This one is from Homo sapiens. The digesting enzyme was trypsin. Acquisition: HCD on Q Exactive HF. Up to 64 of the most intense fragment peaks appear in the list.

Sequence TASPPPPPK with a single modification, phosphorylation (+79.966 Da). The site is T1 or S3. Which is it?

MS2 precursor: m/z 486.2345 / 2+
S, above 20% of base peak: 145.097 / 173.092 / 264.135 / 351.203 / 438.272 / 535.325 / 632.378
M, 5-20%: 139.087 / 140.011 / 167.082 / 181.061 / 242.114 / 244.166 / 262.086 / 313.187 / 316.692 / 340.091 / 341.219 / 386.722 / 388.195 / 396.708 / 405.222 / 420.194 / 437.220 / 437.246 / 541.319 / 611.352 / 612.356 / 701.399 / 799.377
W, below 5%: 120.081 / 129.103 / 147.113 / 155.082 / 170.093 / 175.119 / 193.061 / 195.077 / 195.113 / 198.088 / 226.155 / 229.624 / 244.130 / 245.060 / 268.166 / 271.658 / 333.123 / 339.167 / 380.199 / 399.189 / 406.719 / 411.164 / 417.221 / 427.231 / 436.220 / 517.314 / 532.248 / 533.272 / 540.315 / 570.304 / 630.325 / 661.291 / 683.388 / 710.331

The site is S3: TAS(ph)PPPPPK. b_2 at 173.092 and y_7 at 799.377: consistent with S3, not with T1.

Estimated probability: 99%
Interpreted peaks:
- 129.10: y_1-H2O
- 145.10: a_2
- 147.11: y_1
- 155.08: b_2-H2O
- 173.09: b_2
- 195.11: internal PP
- 226.16: y_2-H2O
- 242.11: b_3-H3PO4
- 244.17: y_2
- 268.17: y_5^2
- 316.69: y_6^2
- 339.17: b_4-H3PO4
- 340.09: b_3
- 341.22: y_3
- 351.20: y_7-H3PO4^2
- 386.72: y_8-H3PO4^2
- 436.22: b_5-H3PO4
- 437.25: precursor-H3PO4^2
- 438.27: y_4
- 533.27: b_6-H3PO4
- 535.33: y_5
- 630.33: b_7-H3PO4
- 632.38: y_6
- 701.40: y_7-H3PO4
- 799.38: y_7